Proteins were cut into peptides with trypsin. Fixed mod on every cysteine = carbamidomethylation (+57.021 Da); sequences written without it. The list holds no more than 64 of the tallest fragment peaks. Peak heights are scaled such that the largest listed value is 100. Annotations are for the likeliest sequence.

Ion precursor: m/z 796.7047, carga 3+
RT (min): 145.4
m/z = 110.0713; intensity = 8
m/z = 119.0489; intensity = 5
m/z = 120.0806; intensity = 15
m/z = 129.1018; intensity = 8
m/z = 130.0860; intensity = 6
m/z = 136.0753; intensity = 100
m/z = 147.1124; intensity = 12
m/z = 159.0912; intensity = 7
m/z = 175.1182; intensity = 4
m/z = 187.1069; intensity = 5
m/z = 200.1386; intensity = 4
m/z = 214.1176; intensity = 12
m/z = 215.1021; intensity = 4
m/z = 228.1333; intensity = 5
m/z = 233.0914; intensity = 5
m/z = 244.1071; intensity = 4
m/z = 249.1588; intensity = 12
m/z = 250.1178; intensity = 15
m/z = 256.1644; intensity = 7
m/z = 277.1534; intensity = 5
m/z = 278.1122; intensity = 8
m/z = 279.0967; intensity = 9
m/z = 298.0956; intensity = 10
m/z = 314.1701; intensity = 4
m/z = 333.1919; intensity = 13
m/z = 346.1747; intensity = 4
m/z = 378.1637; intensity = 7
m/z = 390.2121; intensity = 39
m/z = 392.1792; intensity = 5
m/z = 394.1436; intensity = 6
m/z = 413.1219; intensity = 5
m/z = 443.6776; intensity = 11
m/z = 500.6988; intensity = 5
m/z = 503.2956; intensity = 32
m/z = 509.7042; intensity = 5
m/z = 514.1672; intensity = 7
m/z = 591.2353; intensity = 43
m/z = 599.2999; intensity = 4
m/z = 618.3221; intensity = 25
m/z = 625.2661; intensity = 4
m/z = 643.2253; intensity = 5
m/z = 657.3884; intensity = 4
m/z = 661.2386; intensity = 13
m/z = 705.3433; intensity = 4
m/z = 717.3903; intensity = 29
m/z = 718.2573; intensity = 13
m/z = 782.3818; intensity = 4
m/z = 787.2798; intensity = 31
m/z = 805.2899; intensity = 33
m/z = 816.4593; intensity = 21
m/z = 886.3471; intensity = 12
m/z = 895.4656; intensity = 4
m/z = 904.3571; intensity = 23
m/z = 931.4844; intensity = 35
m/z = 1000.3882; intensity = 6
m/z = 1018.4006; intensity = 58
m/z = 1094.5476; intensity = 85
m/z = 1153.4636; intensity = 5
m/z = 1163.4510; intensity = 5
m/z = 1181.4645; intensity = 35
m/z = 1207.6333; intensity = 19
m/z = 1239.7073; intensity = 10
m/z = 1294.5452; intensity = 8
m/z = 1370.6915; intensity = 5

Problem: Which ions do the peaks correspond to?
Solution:
y1 147.1124
y2 333.1919
y3 390.2121
y4 503.2956
y5 618.3221
y6 717.3903
y7 816.4593
y8 931.4844
y9 1094.5476
y10 1207.6333
y11 1370.6915
b2 298.0956
b3 413.1219
b4 514.1672
b5 661.2386
b6 718.2573
b7 805.2899
b8 904.3571
b9 1018.4006
b9++ 509.7042
b10 1181.4645
b10++ 591.2353
b11 1294.5452
y1-H2O 129.1018
y1-NH3 130.0860
b5-H2O 643.2253
b7-H2O 787.2798
b7-H2O++ 394.1436
b8-H2O 886.3471
b8-H2O++ 443.6776
b9-H2O 1000.3882
b9-H2O++ 500.6988
b10-H2O 1163.4510
a10 1153.4636
int SV 187.1069
int VN 214.1176
int DV 215.1021
int GW 244.1071
int YI-CO 249.1588
int NY-CO 250.1178
int YI 277.1534
int NY 278.1122
int YD 279.0967
int DVV 314.1701
int YDV 378.1637
int IYD 392.1792
imm(H) 110.0713
imm(F) 120.0806
imm(Y) 136.0753
imm(W) 159.0912

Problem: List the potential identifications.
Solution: HCDTFGSVNYIYDVVDIGWK
Confidence in the match: 99%
Could also be: none

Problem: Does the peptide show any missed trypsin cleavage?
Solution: No, none.